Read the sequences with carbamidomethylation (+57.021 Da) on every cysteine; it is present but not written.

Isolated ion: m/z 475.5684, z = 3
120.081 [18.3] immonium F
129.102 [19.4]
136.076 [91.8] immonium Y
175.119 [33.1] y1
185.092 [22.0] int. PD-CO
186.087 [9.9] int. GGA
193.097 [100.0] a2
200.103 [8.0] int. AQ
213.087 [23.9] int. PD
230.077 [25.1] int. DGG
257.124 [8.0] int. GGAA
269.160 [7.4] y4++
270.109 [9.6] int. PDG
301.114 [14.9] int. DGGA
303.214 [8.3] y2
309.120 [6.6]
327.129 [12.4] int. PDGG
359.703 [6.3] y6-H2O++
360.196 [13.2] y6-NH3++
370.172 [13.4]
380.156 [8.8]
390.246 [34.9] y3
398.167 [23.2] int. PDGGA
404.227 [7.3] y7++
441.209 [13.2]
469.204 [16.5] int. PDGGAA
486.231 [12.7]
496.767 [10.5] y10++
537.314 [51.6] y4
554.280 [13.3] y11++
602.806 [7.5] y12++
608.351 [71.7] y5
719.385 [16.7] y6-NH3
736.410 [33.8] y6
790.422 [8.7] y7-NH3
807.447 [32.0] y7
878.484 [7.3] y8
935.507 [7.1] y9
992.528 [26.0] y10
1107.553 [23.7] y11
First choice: GYPDGGAAQAFSKR
Match confidence: 0.99
Elemental formula: C62H93N19O20
Measured neutral mass: 1423.683 Da
Stretches of unproven order: G1-Y2

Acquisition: The peptide ions were fragmented by HCD. Source: synthetic peptides.